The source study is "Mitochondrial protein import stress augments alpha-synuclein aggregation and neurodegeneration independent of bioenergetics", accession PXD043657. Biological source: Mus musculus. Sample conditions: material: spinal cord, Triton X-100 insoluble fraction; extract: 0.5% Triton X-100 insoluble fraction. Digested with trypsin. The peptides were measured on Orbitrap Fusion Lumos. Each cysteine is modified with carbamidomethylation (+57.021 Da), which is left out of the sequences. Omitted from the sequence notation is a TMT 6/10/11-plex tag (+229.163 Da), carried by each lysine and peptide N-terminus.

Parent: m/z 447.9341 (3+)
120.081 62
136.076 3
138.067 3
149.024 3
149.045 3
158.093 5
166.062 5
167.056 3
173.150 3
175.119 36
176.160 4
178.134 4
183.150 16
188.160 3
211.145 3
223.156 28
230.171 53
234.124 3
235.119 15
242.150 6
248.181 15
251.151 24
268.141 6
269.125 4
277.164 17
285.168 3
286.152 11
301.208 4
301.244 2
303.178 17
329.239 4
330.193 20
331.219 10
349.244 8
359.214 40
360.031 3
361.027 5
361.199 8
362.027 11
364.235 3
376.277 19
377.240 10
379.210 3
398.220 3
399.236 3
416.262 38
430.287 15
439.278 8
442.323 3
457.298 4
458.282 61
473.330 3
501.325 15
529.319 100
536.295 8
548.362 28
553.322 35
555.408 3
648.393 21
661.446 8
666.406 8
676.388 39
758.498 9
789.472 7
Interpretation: EVAFIHIQR
Posterior probability: 0.99
Could also be: none
Modified residues: only the fixed ones
Backbone bonds with an ion: 8 of 8
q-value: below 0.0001
From protein: Apical junction component 1 homolog (Ajm1, A2AJA9)
Protein positions: 894-902
Organism: Mus musculus
Assigned peaks: 120.081 imm(F); 158.093 y1-17; 175.119 y1; 223.156 int(IH-28); 230.171 whole tag; 242.150 int(IQ); 251.151 int(IH); 277.164 y4^2+; 285.168 y2-18; 286.152 y2-17; 303.178 y2; 331.219 a1; 359.214 b1; 364.235 int(IHI); 379.210 int(HIQ); 398.220 int(FIH); 399.236 y3-17; 416.262 y3; 430.287 a2; 458.282 b2; 501.325 a3; 529.319 b3; 536.295 y4-17; 553.322 y4; 648.393 a4; 666.406 y5; 676.388 b4; 789.472 b5